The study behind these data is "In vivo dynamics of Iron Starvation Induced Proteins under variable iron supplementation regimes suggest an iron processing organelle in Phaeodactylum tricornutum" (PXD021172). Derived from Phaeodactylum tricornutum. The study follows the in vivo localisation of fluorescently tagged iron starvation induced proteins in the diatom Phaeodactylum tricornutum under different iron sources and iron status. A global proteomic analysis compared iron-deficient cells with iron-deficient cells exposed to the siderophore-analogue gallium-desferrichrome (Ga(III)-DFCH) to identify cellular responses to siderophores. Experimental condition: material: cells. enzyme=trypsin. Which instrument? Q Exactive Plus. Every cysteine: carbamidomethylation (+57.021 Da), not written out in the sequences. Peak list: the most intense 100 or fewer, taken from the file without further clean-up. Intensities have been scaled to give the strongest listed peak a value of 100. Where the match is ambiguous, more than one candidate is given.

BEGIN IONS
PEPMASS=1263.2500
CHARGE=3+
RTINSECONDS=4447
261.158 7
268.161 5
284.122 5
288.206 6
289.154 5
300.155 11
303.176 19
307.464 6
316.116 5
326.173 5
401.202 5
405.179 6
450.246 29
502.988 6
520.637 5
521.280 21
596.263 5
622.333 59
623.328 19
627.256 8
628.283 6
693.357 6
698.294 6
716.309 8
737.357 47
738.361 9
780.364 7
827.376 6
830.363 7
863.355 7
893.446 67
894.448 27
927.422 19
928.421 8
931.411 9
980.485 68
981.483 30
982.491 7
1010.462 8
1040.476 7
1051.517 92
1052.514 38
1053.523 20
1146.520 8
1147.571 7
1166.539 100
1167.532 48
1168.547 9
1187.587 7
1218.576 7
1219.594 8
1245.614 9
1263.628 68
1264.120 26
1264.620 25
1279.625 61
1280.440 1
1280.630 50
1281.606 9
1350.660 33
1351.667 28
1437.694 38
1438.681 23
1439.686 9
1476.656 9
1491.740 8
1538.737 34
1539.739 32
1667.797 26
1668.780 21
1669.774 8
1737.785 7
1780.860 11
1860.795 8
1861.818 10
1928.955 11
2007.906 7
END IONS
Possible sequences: {"AVETDEAM(+15.99)AFSEQHNLAFIETSALDASGVDTAFQR": "almost certain, 99%"}
Modifications: oxidation on M8 | Mass error: -1.0 ppm | Organism: Phaeodactylum tricornutum | Neutral mass: 3786.728 Da
Fragment assignments: 303.176 -> y2; 450.246 -> y3; 521.280 -> y4; 622.333 -> y5; 737.357 -> y6; 893.446 -> y8; 980.485 -> y9; 1051.517 -> y10; 1166.539 -> y11; 1279.625 -> y12; 1350.660 -> y13; 1437.694 -> y14; 1538.737 -> y15; 1667.797 -> y16; 1780.860 -> y17; 300.155 -> b3; 401.202 -> b4; 716.309 -> b7; 863.355 -> b8; 1860.795 -> b17; 2007.906 -> b18; 1476.656 -> b28(2+); 627.256 -> b6-H2O; 698.294 -> b7-H2O; 261.158 -> internal FI; 316.116 -> internal DEA; 738.361 -> y6 iso1; 894.448 -> y8 iso1; 981.483 -> y9 iso1; 982.491 -> y9 iso2; 1052.514 -> y10 iso1; 1053.523 -> y10 iso2; 1167.532 -> y11 iso1; 1280.630 -> y12 iso1; 1351.667 -> y13 iso1; 1539.739 -> y15 iso1